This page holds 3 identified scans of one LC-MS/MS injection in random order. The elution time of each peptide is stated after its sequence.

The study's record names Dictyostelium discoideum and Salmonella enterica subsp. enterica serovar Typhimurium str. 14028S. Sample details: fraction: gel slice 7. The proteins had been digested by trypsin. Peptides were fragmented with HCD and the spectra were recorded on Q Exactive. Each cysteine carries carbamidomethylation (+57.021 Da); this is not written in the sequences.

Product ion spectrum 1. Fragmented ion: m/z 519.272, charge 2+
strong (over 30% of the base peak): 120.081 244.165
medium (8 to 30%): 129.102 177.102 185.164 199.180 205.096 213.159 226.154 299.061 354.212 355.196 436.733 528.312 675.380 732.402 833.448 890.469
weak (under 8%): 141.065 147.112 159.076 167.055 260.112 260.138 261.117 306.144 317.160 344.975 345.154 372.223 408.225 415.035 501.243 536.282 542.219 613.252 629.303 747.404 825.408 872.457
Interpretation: FGTGFGVQPK (0.99)
Matched peaks: 120.081 -> imm. F, 129.102 -> y1-18, 141.065 -> internal GT-18, 147.112 -> y1, 159.076 -> internal GT, 177.102 -> a2, 205.096 -> b2, 226.154 -> y2-18, 244.165 -> y2, 306.144 -> b3, 345.154 -> b4-18, 354.212 -> y3-18, 355.196 -> y3-17, 372.223 -> y3, 408.225 -> y8-18^2, 436.733 -> y9-18^2, 528.312 -> y5, 675.380 -> y6, 732.402 -> y7, 833.448 -> y8, 872.457 -> y9-18, 890.469 -> y9
Eluted at 10.4 min

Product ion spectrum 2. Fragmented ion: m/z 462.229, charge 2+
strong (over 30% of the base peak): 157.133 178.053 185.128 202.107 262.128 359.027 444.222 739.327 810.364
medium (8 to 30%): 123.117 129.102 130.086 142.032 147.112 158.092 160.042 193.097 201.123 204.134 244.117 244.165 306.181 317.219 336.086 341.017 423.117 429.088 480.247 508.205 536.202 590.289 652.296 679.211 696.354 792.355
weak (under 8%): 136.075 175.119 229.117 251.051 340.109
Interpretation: IASGDM(diox)LGK (0.90)
Matched peaks: 129.102 -> y1-18, 130.086 -> y1-17, 147.112 -> y1, 157.133 -> a2, 185.128 -> b2, 204.134 -> y2, 244.165 -> a3, 317.219 -> y3, 336.086 -> internal GDM(diox), 423.117 -> internal SGDM(diox), 480.247 -> y4, 652.296 -> y6, 739.327 -> y7, 792.355 -> y8-18, 810.364 -> y8
Eluted at 5.5 min

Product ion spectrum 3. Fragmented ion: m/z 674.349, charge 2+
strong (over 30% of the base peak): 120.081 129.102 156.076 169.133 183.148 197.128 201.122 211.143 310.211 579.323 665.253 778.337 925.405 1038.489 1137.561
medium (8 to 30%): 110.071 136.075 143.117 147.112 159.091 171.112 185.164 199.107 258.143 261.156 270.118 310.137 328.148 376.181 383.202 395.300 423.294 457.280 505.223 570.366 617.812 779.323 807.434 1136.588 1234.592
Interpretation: LPVIFICEN(deam)NK (0.85) / LPVIFICENN(deam)K (0.10)
Positional isomers that this scan does not fully resolve.
Matched peaks for the first candidate: 120.081 -> imm. F, 129.102 -> y1-18, 147.112 -> y1, 169.133 -> internal PV-28, 183.148 -> a2, 197.128 -> internal PV, 211.143 -> b2, 261.156 -> y2, 310.211 -> b3, 376.181 -> y3, 395.300 -> a4, 423.294 -> b4, 457.280 -> internal PVIF, 505.223 -> y4, 570.366 -> b5, 617.812 -> y10^2, 665.253 -> y5, 778.337 -> y6, 925.405 -> y7, 1038.489 -> y8, 1137.561 -> y9
Eluted at 16.1 min